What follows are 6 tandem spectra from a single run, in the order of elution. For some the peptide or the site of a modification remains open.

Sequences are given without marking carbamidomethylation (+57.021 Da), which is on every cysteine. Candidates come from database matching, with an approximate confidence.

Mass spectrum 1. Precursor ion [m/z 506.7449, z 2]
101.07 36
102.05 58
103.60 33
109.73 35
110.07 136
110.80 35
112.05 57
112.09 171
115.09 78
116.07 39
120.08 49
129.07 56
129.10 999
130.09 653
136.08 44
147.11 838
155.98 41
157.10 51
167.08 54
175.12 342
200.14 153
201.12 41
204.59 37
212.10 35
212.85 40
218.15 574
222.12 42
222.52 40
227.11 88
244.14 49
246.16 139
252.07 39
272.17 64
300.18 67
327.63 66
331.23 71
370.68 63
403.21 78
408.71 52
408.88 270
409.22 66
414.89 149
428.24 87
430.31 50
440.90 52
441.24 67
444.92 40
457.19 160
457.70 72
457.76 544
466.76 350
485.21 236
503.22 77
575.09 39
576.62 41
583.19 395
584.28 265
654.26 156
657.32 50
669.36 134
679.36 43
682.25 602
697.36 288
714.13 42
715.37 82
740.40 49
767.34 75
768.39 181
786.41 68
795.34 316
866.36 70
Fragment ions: 147.11 (y1 +K), 218.15 (y2 +A), 331.23 (y3 +L), 430.31 (y4 +V), 244.14 (b2 +SR), 583.19 (b5 +S[Phospho]GD), 682.25 (b6 +V), 795.34 (b7 +L), 129.10 (y1-H2O), 130.09 (y1-NH3), 200.14 (y2-H2O), 201.12 (y2-NH3), 227.11 (b2-NH3), 485.21 (b5-H3PO4), 584.28 (b6-H3PO4), 697.36 (b7-H3PO4), 654.26 (a6), 457.76 (precursor-H3PO4^2), 112.09 (imm R-NH3)
Top candidate: SRS[Phospho]GDVLAK, very strong, 98%

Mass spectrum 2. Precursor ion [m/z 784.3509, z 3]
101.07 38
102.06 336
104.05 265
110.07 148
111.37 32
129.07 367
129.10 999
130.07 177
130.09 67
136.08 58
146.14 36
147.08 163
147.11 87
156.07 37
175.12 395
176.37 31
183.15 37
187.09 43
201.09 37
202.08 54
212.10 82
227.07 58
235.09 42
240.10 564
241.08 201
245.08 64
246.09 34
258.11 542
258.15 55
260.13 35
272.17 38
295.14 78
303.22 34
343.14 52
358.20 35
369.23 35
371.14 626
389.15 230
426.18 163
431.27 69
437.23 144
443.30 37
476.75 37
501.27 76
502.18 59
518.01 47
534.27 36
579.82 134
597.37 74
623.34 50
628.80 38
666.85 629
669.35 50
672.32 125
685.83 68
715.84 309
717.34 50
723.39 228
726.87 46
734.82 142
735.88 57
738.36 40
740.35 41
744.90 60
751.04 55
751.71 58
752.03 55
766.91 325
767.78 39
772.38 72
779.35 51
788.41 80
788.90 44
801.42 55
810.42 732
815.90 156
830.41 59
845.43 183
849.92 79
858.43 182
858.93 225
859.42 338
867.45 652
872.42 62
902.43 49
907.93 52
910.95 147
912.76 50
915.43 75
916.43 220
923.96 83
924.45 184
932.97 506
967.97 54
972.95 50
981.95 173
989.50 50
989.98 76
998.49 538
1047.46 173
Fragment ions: 175.12 (y1 +R), 303.22 (y2 +K), 431.27 (y3 +Q), 628.80 (y11^2), 672.32 (y12^2 +S), 715.84 (y13^2 +S), 772.38 (y14^2 +I), 815.90 (y15^2 +S), 859.42 (y16^2 +S), 916.43 (y17^2 +N), 981.95 (y18^2 +M), 1047.46 (y19^2 +M), 258.11 (b2 +EQ), 389.15 (b3 +M), 579.82 (y11-H3PO4^2), 623.34 (y12-H3PO4^2), 666.85 (y13-H3PO4^2), 723.39 (y14-H3PO4^2), 766.91 (y15-H3PO4^2), 810.42 (y16-H3PO4^2), 867.45 (y17-H3PO4^2), 907.93 (y17-NH3^2), 932.97 (y18-H3PO4^2), 972.95 (y18-H2O^2), 998.49 (y19-H3PO4^2), 240.10 (b2-H2O), 241.08 (b2-NH3), 371.14 (b3-H2O), 502.18 (b4-H2O), 102.06 (a1), 202.08 (internal-NS), 246.09 (internal-MN), 101.07 (imm Q), 104.05 (imm M)
Top candidate: EQMMNSSISSGSGSLRTS[Phospho]QKR, very weak, 30% / EQMMNSSISSGS[Phospho]GSLRTSQKR, very weak, 30% / EQMMNSSISSGSGS[Phospho]LRTSQKR, very weak, 15% / EQMMNSSISSGSGSLRT[Phospho]SQKR, very weak, 15% / none of these, very weak, 10%
The peaks do not settle the modification site.

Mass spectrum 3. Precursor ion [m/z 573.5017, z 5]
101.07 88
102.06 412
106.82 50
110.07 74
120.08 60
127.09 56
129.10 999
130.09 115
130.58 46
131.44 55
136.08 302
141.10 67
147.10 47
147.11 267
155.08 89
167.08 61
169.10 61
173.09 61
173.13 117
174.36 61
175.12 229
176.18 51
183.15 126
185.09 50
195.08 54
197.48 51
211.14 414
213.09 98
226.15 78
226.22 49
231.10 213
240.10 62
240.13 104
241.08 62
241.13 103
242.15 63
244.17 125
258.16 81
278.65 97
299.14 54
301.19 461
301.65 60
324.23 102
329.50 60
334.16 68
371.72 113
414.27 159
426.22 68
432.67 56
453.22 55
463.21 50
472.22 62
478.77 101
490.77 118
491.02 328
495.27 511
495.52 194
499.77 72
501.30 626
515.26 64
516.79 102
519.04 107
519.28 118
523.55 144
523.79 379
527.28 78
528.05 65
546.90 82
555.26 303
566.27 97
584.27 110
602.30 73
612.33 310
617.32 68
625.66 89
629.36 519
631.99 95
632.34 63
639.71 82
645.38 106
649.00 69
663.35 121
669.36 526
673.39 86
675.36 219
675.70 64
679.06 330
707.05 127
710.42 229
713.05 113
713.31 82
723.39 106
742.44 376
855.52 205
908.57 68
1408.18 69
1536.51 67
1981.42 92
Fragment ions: 147.11 (y1 +K), 244.17 (y2 +P), 301.19 (y3 +G), 414.27 (y4 +L), 501.30 (y5 +S), 629.36 (y6 +Q), 742.44 (y7 +L), 371.72 (y7^2), 855.52 (y8 +I), 645.38 (y17^3), 679.06 (y18^3 +T), 258.16 (b2 +TR), 129.10 (y1-H2O), 130.09 (y1-NH3), 226.15 (y2-H2O), 242.15 (y5-H2O^2), 612.33 (y6-NH3), 241.13 (b2-NH3), 515.26 (b5-H3PO4), 602.30 (b6-H3PO4), 301.65 (b6-H3PO4^2), 324.23 (internal-PLI), 101.07 (imm Q), 102.06 (imm E)
Top candidate: TRTS[Phospho]SSETEEKKPEKPLILQSLGPK, very weak, 25% / TRTSS[Phospho]SETEEKKPEKPLILQSLGPK, very weak, 25% / TRTSSS[Phospho]ETEEKKPEKPLILQSLGPK, very weak, 25% / TRT[Phospho]SSSETEEKKPEKPLILQSLGPK, very weak, 15%
The peaks do not settle the modification site.

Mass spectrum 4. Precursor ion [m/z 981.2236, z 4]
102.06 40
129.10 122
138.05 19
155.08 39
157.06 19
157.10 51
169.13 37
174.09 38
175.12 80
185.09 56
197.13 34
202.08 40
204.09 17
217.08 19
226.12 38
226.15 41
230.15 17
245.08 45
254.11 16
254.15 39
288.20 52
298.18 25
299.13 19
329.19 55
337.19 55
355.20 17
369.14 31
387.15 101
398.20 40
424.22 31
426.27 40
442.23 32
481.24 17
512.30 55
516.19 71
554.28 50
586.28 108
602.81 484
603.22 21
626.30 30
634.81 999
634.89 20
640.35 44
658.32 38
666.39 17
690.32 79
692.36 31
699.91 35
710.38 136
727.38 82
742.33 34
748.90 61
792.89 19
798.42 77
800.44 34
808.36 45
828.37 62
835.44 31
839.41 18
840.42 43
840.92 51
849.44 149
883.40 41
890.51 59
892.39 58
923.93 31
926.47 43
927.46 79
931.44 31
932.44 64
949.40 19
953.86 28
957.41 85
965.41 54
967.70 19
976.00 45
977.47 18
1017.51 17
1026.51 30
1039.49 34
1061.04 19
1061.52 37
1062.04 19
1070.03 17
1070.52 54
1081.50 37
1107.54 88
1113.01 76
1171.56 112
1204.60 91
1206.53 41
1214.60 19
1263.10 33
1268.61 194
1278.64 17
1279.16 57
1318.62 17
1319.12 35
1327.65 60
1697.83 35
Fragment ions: 175.12 (y1 +R), 288.20 (y2 +L), 512.30 (y4 +SH), 640.35 (y5 +Q), 727.38 (y6 +S), 798.42 (y7 +A), 927.46 (y8 +E), 1171.56 (y10 +PM[Oxidation]), 586.28 (y10^2), 1268.61 (y11 +P), 634.81 (y11^2), 892.39 (y16^2), 1113.01 (y21^2), 742.33 (y21^3), 202.08 (b2 +NS), 299.13 (b3 +P), 398.20 (b4 +V), 808.36 (b7 +TKT[Phospho]), 792.89 (b14^2), 1697.83 (b15 +I), 849.44 (b15^2), 926.47 (b17^2 +PG), 976.00 (b18^2 +V), 1070.03 (b20^2 +TS), 1263.10 (b24^2), 1327.65 (b25^2 +E), 554.28 (y10-CH4SO^2), 1204.60 (y11-CH4SO), 602.81 (y11-CH4SO^2), 626.30 (y11-NH3^2), 690.32 (y12-H2O^2), 883.40 (y16-H2O^2), 481.24 (b5-H2O), 710.38 (b7-H3PO4), 800.44 (b15-H3PO4^2), 840.42 (b15-H2O^2), 840.92 (b15-NH3^2), 1017.51 (b19-H2O^2), 1061.04 (b20-H2O^2), 1061.52 (b20-NH3^2), 1278.64 (b25-H3PO4^2), 1318.62 (b25-H2O^2), 1319.12 (b25-NH3^2), 174.09 (a2), 129.10 (internal-GV-CO), 155.08 (internal-PG), 157.10 (internal-GV), 169.13 (internal-PV-CO), 185.09 (internal-SP), 197.13 (internal-PV), 217.08 (internal-DE-CO), 230.15 (internal-TK), 245.08 (internal-DE), 254.15 (internal-PGV), 298.18 (internal-PVT), 355.20 (internal-PGVT), 387.15 (internal-PSSD), 426.27 (internal-PVTK), 442.23 (internal-PGVTS), 516.19 (internal-PSSDE), 102.06 (imm E)
Top candidate: NSPVTKT[Phospho]PPRDLPTIPGVTSPSSDEPPM[Oxidation]EASQSHLR, weak, 55% / NSPVT[Phospho]KTPPRDLPTIPGVTSPSSDEPPM[Oxidation]EASQSHLR, weak, 45%
The peaks do not settle the modification site.

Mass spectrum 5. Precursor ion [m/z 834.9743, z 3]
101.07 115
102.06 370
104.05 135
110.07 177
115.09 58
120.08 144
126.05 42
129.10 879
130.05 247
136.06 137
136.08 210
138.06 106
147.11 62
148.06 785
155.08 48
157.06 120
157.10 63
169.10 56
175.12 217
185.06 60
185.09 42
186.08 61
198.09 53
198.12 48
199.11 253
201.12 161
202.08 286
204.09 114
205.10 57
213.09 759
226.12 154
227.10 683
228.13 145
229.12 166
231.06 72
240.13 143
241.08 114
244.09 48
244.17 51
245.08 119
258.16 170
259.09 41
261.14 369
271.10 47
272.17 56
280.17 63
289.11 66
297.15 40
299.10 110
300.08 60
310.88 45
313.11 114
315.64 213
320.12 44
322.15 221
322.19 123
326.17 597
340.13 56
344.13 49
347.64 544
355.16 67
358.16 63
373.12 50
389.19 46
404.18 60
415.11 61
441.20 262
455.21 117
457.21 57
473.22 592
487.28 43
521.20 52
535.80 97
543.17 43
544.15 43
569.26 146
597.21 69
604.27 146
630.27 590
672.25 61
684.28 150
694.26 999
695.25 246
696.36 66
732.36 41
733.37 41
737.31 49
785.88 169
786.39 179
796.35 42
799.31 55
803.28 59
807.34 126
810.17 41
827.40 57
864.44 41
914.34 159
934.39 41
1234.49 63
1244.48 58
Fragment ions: 175.12 (y1 +R), 322.15 (y2 +M[Oxidation]), 597.21 (y4 +CD), 694.26 (y5 +P), 347.64 (y5^2), 807.34 (y6 +L), 404.18 (y6^2), 202.08 (b2 +SN), 289.11 (b3 +S), 796.35 (b8), 258.16 (y2-CH4SO), 630.27 (y5-CH4SO), 315.64 (y5-CH4SO^2), 1234.49 (y11-H3PO4), 185.06 (b2-NH3), 271.10 (b3-H2O), 521.20 (b5-H2O), 358.16 (internal-DEL), 373.12 (internal-PCD), 455.21 (internal-DELP), 102.06 (imm E), 104.05 (imm M), 136.08 (imm Y)
Top candidate: SNSSYLGSDEMGS[Phospho]GDELPCDM[Oxidation]R, strong, 85% / none of these, very weak, 15%

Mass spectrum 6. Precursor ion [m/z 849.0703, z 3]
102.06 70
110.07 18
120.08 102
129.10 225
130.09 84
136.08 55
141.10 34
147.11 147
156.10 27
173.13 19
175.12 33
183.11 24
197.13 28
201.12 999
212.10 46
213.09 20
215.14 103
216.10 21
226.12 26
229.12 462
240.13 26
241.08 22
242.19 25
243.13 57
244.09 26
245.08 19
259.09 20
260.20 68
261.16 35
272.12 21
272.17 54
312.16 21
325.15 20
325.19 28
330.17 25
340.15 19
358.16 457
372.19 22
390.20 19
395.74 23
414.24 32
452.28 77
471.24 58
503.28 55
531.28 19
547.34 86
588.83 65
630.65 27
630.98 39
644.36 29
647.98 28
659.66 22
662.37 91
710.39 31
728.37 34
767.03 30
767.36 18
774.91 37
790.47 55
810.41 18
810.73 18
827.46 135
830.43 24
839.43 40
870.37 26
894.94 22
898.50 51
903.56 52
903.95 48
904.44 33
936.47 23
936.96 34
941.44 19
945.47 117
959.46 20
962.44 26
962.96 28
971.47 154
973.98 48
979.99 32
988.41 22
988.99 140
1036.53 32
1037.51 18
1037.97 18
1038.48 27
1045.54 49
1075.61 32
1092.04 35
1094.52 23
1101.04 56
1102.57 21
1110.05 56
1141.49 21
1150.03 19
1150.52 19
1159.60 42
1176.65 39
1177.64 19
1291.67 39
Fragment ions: 147.11 (y1 +K), 260.20 (y2 +L), 547.34 (y5 +SSL), 662.37 (y6 +D), 790.47 (y7 +K), 395.74 (y7^2), 903.56 (y8 +L), 452.28 (y8^2), 1075.61 (y10 +GD), 1176.65 (y11 +T), 588.83 (y11^2), 1291.67 (y12 +D), 710.39 (y13^2 +K), 774.91 (y14^2 +E), 839.43 (y15^2 +E), 903.95 (y16^2 +E), 1037.97 (y18^2 +ST[Phospho]), 1094.52 (y19^2 +I), 229.12 (b2 +DI), 358.16 (b3 +E), 471.24 (b4 +I), 129.10 (y1-H2O), 130.09 (y1-NH3), 242.19 (y2-H2O), 644.36 (y6-H2O), 830.43 (y15-H2O^2), 894.94 (y16-H2O^2), 945.47 (y17-H3PO4^2), 988.99 (y18-H3PO4^2), 1045.54 (y19-H3PO4^2), 1110.05 (y20-H3PO4^2), 1150.03 (y20-H2O^2), 1150.52 (y20-NH3^2), 340.15 (b3-H2O), 201.12 (a2), 330.17 (a3), 215.14 (internal-IE-CO), 241.08 (internal-EE-H2O), 243.13 (internal-IE), 259.09 (internal-EE), 102.06 (imm E), 1038.48 (y18^2+i)
Top candidate: DIEIST[Phospho]EEEKDTGDLKDSSLLK, strong, 85% / DIEIS[Phospho]TEEEKDTGDLKDSSLLK, very weak, 5%
The peaks do not settle the modification site.

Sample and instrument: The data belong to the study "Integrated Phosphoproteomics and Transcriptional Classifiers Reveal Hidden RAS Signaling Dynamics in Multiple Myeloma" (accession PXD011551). The sample was obtained from Homo sapiens. Recorded for this sample: health: multiple myeloma; strain: AMO-1; extract: phosphopeptide enrichment (Fe3+-IMAC). Digestion enzyme: trypsin. Spectra were recorded on Q Exactive Plus using HCD fragmentation.